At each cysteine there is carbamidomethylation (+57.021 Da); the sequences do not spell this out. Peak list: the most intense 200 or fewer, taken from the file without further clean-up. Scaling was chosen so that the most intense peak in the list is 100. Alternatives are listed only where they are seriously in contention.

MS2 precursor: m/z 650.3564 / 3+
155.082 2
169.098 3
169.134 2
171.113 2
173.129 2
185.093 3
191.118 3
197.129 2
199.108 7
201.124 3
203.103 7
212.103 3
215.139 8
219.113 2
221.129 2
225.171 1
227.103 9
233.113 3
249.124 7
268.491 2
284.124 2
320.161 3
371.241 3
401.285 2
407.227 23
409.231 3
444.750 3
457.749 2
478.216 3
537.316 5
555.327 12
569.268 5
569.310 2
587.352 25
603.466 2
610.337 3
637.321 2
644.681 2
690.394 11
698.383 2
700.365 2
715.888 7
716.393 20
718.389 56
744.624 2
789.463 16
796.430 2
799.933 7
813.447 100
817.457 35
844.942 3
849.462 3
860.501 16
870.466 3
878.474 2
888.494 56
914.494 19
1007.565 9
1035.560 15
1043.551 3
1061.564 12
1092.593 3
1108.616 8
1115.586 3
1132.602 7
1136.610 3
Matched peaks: 401.285: y(3) | 587.352: y(5) | 716.393: y(6) | 813.447: y(7) | 407.227: y(7)++ | 914.494: y(8) | 457.749: y(8)++ | 1061.564: y(9) | 1132.602: y(10) | 371.241: b(3) | 555.327: b(5) | 718.389: b(6) | 817.457: b(7) | 409.231: b(7)++ | 888.494: b(8) | 444.750: b(8)++ | 1035.560: b(9) | 1136.610: b(10) | 698.383: y(6)-H2O | 1043.551: y(9)-H2O | 537.316: b(5)-H2O | 690.394: a(6) | 789.463: a(7) | 860.501: a(8) | 1007.565: a(9) | 1108.616: a(10) | 644.681: precursor-NH3+++ | 171.113: int(VA) | 185.093: int(PS) | 191.118: int(AF-CO) | 197.129: int(IT-H2O) | 199.108: int(TP) | 215.139: int(IT) | 219.113: int(AF) | 221.129: int(FT-CO) | 227.103: int(PE) | 249.124: int(FT) | 284.124: int(PEG) | 320.161: int(AFT) | 569.268: int(PEGER)
Peptide call: RITPSYVAFTPEGERLI
Estimated confidence: very strong
Other candidates: none in contention
Mods: none
Error: +2.8 ppm
Intensity explained: 87%
Bonds covered: 10 of 16
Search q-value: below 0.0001
Protein match: Endoplasmic reticulum chaperone BiP (Hspa5, P20029)
Protein positions: 61-77
Organism: Mus musculus
Stretches of unproven order: R1-T3, P4-S5, G13-E14, R15-I17

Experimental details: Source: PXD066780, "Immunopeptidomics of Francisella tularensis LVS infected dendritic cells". No enzymatic digestion preceded the measurement of these peptides. For these measurements the instrument was Q Exactive.